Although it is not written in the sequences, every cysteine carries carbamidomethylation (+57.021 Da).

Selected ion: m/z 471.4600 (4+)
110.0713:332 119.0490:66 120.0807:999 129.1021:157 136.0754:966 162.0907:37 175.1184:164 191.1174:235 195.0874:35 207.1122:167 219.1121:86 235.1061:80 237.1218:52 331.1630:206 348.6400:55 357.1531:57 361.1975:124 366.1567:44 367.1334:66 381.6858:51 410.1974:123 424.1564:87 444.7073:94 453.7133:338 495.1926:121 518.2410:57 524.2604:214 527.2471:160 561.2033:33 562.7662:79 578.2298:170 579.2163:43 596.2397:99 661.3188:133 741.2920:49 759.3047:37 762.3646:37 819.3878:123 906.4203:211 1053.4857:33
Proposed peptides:
  DNHGATYAFSGTHYWR	99%
Modified residues: none | Formula: C85H111N25O25 | Calculated mass: 1881.8183 Da | Precursor mass error: -3.9 ppm | Explained intensity: 92% | Backbone bonds with an ion: 13 of 15 | Protein match: Hemopexin (HPX, P02790) | Position in protein: 269-284 | Measured neutral mass: 1881.811 Da | Stretches of unproven order: D1-H3
Identified fragments: 120.0807 (immonium F), 136.0754 (immonium Y), 453.7133 (y7^2), 110.0713 (immonium H), 191.1174 (AF-CO internal), 524.2604 (y3), 906.4203 (y7), 331.1630 (y4^2), 578.2298 (b6-H2O), 207.1122 (YA-CO internal), 175.1184 (y1), 527.2471 (y8^2), 661.3188 (y4), 361.1975 (y2), 410.1974 (y6^2), 819.3878 (y6), 495.1926 (b5), 596.2397 (b6), 444.7073 (y7-H2O^2), 424.1564 (b4), 219.1121 (AF internal), 235.1061 (YA internal), 562.7662 (y9^2), 367.1334 (b3), 518.2410 (y8-H2O^2), 381.6858 (y5^2), 741.2920 (b7-H2O), 579.2163 (b6-NH3), 759.3047 (b7), 762.3646 (y5), 195.0874 (HG internal), 1053.4857 (y8)

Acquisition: Derived from Homo sapiens. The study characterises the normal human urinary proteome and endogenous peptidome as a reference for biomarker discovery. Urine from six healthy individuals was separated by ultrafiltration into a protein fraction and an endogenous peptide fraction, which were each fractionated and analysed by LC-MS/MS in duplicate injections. Experimental condition: material: urine; clinical group: healthy; extract: protein fraction (ultrafiltration retentate, digested); fraction: fraction 7-9; method: LC-MS/MS, Q Exactive. Which fragmentation method? HCD.